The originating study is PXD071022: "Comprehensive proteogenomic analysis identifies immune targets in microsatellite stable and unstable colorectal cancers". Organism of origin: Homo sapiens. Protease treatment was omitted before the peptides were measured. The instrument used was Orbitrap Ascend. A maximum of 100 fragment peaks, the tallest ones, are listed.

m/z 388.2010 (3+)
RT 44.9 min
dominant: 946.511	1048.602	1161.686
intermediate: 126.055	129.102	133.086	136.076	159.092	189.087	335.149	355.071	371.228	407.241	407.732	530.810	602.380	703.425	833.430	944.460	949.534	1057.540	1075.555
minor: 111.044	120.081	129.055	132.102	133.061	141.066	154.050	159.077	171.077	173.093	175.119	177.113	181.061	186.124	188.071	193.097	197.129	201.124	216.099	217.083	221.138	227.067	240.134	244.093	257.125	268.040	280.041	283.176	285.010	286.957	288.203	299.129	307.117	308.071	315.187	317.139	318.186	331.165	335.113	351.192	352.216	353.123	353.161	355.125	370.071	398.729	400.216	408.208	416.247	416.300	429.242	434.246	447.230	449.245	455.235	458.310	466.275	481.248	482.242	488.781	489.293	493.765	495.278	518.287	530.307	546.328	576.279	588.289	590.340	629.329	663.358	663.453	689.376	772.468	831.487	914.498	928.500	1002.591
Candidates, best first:
* SEDQTWKRI, 99%
Modified residues: none; Molecular formula: C50H79N15O17; Precursor mass error: +2.9 ppm; Matched intensity: 28%; Backbone bonds with an ion: 8 of 8; Source protein: Zinc finger CCCH domain-containing protein 7B (ZC3H7B, Q9UGR2); Location: 461-469; Organism: Homo sapiens; Measured neutral mass: 1161.581 Da; Order taken from the database: none
Fragment ions: 946.511 [y7]; 703.425 [y5]; 602.380 [y4]; 1057.540 [y8-18]; 189.087 [a2]; 407.241 [y6-18(2+)]; 407.732 [y6-17(2+)]; 1075.555 [y8]; 159.092 [imm(W)]; 416.300 [y3]; 928.500 [y7-18]; 288.203 [y2]; 416.247 [y6(2+)]; 352.216 [y5(2+)]; 217.083 [b2]; 132.102 [y1]; 831.487 [y6]